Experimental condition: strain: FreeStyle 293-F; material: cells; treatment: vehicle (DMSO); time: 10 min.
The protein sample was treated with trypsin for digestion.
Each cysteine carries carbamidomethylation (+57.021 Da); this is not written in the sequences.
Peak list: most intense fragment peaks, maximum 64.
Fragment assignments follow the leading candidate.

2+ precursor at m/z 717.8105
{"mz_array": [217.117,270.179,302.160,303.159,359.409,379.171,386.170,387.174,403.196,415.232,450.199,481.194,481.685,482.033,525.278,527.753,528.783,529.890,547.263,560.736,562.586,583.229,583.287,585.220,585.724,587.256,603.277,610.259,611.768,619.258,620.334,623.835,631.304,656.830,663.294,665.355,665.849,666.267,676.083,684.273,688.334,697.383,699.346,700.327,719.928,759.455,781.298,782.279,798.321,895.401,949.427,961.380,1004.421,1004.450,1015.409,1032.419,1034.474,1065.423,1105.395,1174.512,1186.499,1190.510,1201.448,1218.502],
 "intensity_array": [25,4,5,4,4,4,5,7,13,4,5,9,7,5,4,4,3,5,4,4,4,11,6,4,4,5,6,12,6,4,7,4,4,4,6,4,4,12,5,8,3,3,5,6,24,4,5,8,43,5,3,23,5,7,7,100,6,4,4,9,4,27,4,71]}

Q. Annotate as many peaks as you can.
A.
217.117  y2 +PT
403.196  y3 +W
583.229  b5
684.273  b6 +T
798.321  b7 +N
961.380  b8 +Y
481.194  b8²⁺
1032.419  b9 +A
1218.502  b10 +W
666.267  b6-H2O
781.298  b7-NH3
1004.421  a9
450.199  internal-TNYA

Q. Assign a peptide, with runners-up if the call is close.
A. HLCGDTNYAWPT
Assignment confidence: 0.99